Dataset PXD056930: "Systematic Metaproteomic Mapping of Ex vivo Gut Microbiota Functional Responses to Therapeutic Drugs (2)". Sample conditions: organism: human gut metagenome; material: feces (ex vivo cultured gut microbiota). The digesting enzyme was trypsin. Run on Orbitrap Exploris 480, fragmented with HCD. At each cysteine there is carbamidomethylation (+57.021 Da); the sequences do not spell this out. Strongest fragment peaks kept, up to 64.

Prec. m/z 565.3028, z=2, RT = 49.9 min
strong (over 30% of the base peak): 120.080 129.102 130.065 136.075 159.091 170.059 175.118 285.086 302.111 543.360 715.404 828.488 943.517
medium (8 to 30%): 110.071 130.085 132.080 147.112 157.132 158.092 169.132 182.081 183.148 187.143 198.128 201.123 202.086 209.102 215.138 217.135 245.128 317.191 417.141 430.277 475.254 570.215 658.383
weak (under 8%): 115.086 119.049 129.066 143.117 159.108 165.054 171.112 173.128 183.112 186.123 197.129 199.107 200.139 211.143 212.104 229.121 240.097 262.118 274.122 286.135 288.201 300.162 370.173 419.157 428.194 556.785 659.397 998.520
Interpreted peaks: 143.117 [internal LG-CO], 158.092 [y1-NH3], 159.091 [imm. W], 171.112 [internal LG], 175.118 [y1], 300.162 [y3-NH3], 302.111 [b2], 317.191 [y3], 430.277 [y4], 543.360 [y5], 556.785 [p-NH3^2], 658.383 [y6], 715.404 [y7], 828.488 [y8], 943.517 [y9]
Match: WDLGDIIAAR
Confidence in the match: almost certain
Lower-ranked matches: none found
Mods: none; Chemical formula: C51H80N14O15; Calculated monoisotopic mass: 1128.5928 Da; Precursor mass error: -1.5 ppm; Share of listed intensity explained: 42%; Bond coverage: 8 of 9; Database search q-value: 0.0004; Neutral mass: 1128.591 Da